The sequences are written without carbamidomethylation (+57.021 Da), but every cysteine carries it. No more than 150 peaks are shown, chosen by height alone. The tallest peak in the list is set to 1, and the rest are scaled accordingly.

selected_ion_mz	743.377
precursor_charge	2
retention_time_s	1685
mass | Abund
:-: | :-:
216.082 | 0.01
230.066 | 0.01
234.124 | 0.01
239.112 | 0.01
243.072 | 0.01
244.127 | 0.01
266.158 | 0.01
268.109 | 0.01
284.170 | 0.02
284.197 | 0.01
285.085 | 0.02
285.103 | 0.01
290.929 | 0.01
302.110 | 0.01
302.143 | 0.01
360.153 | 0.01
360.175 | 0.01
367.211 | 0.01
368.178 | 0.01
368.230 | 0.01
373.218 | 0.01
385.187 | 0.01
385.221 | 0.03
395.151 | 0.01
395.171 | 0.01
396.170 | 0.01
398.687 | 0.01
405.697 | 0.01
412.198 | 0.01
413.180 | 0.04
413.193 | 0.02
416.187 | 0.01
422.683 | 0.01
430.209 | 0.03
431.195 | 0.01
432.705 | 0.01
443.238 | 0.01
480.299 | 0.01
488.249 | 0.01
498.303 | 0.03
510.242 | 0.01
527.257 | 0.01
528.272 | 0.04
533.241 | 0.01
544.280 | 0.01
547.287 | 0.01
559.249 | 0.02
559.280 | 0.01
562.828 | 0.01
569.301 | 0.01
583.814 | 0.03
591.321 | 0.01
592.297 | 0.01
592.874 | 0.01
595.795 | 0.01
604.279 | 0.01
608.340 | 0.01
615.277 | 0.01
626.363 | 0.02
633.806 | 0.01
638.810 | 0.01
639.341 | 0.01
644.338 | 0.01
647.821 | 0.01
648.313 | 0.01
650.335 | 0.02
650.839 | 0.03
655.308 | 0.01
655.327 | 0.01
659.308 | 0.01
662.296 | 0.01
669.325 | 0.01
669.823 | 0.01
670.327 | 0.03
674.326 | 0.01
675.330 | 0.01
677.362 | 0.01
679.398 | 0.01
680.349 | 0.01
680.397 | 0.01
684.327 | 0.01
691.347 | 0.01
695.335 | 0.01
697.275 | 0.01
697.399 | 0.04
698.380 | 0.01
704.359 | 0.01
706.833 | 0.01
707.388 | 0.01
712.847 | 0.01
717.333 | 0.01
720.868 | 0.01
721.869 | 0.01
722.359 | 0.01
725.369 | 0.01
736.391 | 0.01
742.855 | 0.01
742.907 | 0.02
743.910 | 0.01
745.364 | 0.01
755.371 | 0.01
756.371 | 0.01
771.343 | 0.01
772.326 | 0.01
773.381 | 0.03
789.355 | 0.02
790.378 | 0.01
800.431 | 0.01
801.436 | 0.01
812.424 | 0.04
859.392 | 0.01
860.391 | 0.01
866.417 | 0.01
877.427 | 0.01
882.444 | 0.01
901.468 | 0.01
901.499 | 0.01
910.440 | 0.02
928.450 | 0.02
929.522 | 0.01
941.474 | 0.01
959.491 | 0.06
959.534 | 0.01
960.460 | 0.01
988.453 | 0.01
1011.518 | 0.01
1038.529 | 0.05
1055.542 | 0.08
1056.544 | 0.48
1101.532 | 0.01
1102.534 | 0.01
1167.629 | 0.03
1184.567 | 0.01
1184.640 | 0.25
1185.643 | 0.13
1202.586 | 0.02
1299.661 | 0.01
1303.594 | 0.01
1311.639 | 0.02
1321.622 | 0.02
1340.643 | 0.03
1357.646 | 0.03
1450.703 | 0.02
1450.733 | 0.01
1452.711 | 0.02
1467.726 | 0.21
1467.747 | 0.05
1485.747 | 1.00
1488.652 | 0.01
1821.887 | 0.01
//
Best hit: WDKPFDAQLTHK, 99%
Modifications: none
Elemental formula: C69H100N18O19
Calculated mass: 1484.7412 Da
Explained intensity: 71%
Residues the ladder does not order: none
Peak annotations:
- 239.11: internal TH
- 244.13: internal DK
- 284.17: y2+
- 302.11: b2+
- 360.15: internal PFD
- 367.21: y3-H2O+
- 385.22: y3+
- 412.20: b3-H2O+
- 413.18: b3-NH3+
- 430.21: b3+
- 431.20: internal PFDA
- 480.30: y4-H2O+
- 488.25: internal DKPF
- 498.30: y4+
- 510.24: b4-NH3+
- 527.26: b4+
- 559.25: internal PFDAQ
- 583.81: y10-H2O++
- 608.34: y5-H2O+
- 626.36: y5+
- 650.34: y11++
- 670.33: b11++
- 674.33: b5+
- 675.33: b5+ M+1
- 679.40: y6-H2O+
- 697.40: y6+
- 771.34: b6-H2O+
- 772.33: b6-NH3+
- 789.36: b6+
- 812.42: y7+
- 941.47: y8-H2O+
- 959.49: y8+
- 960.46: a8+
- 988.45: b8+
- 1038.53: y9-H2O+
- 1056.54: y9+
- 1101.53: b9+
- 1102.53: b9+ M+1
- 1167.63: y10-NH3+
- 1184.57: b10-H2O+
- 1184.64: y10+
- 1185.64: y10+ M+1
- 1202.59: b10+
- 1299.66: y11+
- 1321.62: b11-H2O+
- 1485.75: p+

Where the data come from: The protease here was trypsin. Instrument: timsTOF Pro.